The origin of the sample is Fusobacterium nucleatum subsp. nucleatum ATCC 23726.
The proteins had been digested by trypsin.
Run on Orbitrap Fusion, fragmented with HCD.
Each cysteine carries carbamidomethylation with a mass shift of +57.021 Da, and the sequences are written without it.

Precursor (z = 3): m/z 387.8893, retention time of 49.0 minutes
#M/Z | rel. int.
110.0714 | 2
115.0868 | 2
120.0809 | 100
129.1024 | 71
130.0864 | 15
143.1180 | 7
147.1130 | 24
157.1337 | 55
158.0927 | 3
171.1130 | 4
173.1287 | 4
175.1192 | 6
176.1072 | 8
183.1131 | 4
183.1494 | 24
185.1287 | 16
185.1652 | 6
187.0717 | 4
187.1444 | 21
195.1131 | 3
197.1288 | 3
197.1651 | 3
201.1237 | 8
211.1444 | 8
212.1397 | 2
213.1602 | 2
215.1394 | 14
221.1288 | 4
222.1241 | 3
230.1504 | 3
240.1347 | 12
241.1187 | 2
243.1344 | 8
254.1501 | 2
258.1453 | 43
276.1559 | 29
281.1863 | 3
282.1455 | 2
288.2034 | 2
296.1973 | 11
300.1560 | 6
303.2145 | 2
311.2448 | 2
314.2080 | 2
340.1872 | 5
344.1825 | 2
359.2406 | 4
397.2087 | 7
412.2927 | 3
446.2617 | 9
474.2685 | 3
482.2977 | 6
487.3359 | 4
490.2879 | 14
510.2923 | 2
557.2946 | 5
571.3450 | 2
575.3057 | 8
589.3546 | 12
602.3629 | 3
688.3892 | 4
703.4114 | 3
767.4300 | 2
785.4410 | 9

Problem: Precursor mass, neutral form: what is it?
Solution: Neutral mass = 3 × (m/z − 1.00728) = 1160.646 Da.

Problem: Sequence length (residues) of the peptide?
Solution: Length: 10 residues.

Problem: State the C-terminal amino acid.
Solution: Lysine, written K.

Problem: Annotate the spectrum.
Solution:
- y1 +K, 147.1130
- y2 +E, 276.1559
- y4 +GL, 446.2617
- y5 +E, 575.3057
- y6 +I, 688.3892
- y7 +P, 785.4410
- b4, 474.2685
- y1-H2O, 129.1024
- y1-NH3, 130.0864
- y2-H2O, 258.1453
- y5-H2O, 557.2946
- y7-H2O, 767.4300
- a2, 221.1288
- internal IEG-H2O, 282.1455
- internal IEG, 300.1560
- internal PIE, 340.1872
- internal PIEG, 397.2087
- internal PIEGL, 510.2923
- immonium F, 120.0809

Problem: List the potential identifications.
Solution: FTKPIEGLEK, probability 99%

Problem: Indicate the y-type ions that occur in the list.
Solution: y1, y2, y4, y5, y6 and y7.

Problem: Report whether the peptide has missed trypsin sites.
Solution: Missed sites: 0.

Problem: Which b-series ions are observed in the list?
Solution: b4.

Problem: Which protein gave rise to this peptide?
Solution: Autotransporter beta-domain protein (HMPREF0397_0697, D5RBW2), residues 1751 to 1760.